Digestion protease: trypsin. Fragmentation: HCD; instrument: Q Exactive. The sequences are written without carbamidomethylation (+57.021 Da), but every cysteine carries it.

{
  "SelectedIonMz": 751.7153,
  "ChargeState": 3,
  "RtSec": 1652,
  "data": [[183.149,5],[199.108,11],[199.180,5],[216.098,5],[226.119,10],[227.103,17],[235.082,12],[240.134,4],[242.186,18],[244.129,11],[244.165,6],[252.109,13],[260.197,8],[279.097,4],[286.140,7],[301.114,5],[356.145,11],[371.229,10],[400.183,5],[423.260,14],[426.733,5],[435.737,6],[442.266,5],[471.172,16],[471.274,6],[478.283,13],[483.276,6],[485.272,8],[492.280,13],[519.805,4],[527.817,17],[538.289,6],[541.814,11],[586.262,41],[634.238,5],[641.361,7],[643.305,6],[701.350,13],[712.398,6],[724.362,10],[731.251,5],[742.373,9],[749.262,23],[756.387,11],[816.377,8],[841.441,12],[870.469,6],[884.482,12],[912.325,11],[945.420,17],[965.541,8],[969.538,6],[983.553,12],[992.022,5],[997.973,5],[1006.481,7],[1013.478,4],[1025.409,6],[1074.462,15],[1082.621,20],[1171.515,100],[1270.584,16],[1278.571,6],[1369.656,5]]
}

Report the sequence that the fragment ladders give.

The precursor appears at m/z 751.7153 with charge 3+; its neutral mass is 2252.124 Da.

In the y series, reading runs from the C-terminus and begins at water plus a proton (19.018):
y2 260.197: +241.179 = a mass that would fit K + L/I
y3 423.260: +163.063 = Y
y4 538.289: +115.029 = D
y5 701.350: +163.061 = Y
y6 816.377: +115.027 = D
y7 945.420: +129.043 = E
y8 1074.462: +129.042 = E
y9 1171.515: +97.053 = P
y10 1270.584: +99.069 = V
y11 1369.656: +99.072 = V
Step from the final y ion to the whole peptide (MH+): 883.48 = a stretch of undetermined residues

b ions: N-terminus first, starting mass one proton (1.007):
b2 242.186: +241.179 = a mass that would fit K + L/I
b3 371.229: +129.043 = E
b4 485.272: +114.043 = N
b(n) 641.361: +156.089 = a mass that would fit R, or G + V
b(n) 756.387: +115.026 = D
b(n) 884.482: +128.095 = K
b(n) 983.553: +99.071 = V
b(n) 1082.621: +99.068 = V

That gives {241.179}EN{156.089}DKVVPEEDYDY{241.179}; these steps do not settle the rest.

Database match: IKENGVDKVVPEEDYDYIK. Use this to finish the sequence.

Gap 241.179 -> IK (241.179)
Gap 156.089 -> GV (156.090)
Gap 241.179 -> IK (241.179)
Its calculated mass is 2252.121 Da, and the precursor gives 2252.124.

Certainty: 0.99
Peaks accounted for: 260.197: y2 | 423.260: y3 | 538.289: y4 | 701.350: y5 | 816.377: y6 | 945.420: y7 | 1074.462: y8 | 1171.515: y9 | 586.262: y9++ | 1270.584: y10 | 1369.656: y11 | 1006.481: y17++ | 242.186: b2 | 371.229: b3 | 485.272: b4 | 641.361: b6 | 756.387: b7 | 884.482: b8 | 983.553: b9 | 492.280: b9++ | 1082.621: b10 | 541.814: b10++ | 400.183: y6-NH3++ | 997.973: y17-NH3++ | 965.541: b9-H2O | 483.276: b9-H2O++ | 199.108: int. PE-CO | 227.103: int. PE | 244.129: int. DK | 279.097: int. DY | 301.114: int. ENG | 356.145: int. PEE | 442.266: int. VDKV | 471.172: int. PEED | 634.238: int. PEEDY | 749.262: int. PEEDYD